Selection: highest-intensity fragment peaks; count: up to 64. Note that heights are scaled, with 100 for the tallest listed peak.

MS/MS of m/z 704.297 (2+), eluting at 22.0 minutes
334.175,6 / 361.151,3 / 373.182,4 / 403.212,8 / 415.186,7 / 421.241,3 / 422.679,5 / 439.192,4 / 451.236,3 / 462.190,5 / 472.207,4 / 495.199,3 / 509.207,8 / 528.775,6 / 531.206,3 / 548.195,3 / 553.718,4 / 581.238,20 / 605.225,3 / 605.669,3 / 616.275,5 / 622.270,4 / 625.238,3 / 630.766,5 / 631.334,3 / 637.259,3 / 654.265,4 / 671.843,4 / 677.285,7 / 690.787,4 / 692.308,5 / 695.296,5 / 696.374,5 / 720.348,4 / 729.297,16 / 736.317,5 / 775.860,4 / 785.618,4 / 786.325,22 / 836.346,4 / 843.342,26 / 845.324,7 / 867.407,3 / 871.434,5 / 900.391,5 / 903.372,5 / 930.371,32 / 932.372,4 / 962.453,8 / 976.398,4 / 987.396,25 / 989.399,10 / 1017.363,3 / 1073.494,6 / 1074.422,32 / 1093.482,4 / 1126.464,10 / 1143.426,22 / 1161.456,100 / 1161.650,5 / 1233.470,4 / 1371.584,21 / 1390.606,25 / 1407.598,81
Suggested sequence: FVSSGSGGGYGGGM[Dioxidation]R
Assignment confidence: good
Modifications: dioxidation on M14
Calculated monoisotopic mass: 1406.5885 Da
Intensity explained: 61%
Bond coverage: 11 of 14
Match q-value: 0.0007
Source protein: Keratin, type I cytoskeletal 15 (KRT15, P19012)
Protein positions: 51-65
Species: Homo sapiens
Order not shown by the fragments: G11-M14
Peak labels: 509.207 -> y5; 729.297 -> y7; 786.325 -> y8; 843.342 -> y9; 930.371 -> y10; 987.396 -> y11; 1074.422 -> y12; 1161.456 -> y13; 581.238 -> y13++; 630.766 -> y14++; 334.175 -> b3; 736.317 -> b9; 1233.470 -> b14; 1143.426 -> y13-H2O; 695.296 -> parent-H2O++; 1407.598 -> parent

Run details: The sample was prepared from Homo sapiens. Experimental condition: material: esophageal biopsy. Peptides were produced with trypsin as the protease. Analysis was carried out on timsTOF Pro 2.